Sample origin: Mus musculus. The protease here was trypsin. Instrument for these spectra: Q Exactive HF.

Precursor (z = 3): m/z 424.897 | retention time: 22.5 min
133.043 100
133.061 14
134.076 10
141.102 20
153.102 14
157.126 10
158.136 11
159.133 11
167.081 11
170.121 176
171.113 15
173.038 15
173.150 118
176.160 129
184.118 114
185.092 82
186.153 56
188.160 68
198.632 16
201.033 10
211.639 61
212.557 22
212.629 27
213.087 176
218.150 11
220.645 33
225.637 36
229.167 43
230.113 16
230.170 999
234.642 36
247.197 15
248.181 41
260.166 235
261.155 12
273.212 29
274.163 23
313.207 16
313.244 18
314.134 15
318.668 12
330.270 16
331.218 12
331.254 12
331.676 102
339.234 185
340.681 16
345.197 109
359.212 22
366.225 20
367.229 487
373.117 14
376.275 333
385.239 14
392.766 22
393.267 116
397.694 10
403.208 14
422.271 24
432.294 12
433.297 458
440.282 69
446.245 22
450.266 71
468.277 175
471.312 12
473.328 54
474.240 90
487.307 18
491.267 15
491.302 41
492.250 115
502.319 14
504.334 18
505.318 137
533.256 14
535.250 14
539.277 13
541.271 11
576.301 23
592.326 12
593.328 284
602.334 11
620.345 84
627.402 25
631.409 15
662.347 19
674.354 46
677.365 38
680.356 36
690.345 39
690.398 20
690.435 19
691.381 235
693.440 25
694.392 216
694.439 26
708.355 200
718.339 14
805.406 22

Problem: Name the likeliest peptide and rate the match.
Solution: [TMT6plex]-HTPDC[Carbamidomethyl]GK[TMT6plex]
Est. probability: 99%
Also possible: none found

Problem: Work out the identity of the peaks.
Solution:
133.043	imm C(cam)
184.118	b1++
225.637	b2-H2O++
230.170	intact tag
234.642	b2++
274.163	b3-H2O++
314.134	internal TPD
331.676	b4-H2O++
339.234	a1
340.681	b4++
367.229	b1
373.117	internal PDC[Carbamidomethyl]
376.275	y1
403.208	y5++
433.297	y2
440.282	a2
450.266	b2-H2O
468.277	b2
576.301	y3-NH3
593.328	y3
662.347	b4-H2O
680.356	b4
690.345	y4-H2O
708.355	y4
805.406	y5

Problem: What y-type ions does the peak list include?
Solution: y1, y2, y3, y4 and y5.

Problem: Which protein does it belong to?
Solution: Betaine--homocysteine S-methyltransferase 1 (Bhmt, O35490), residues 252 to 258 (shared; other genes: 1).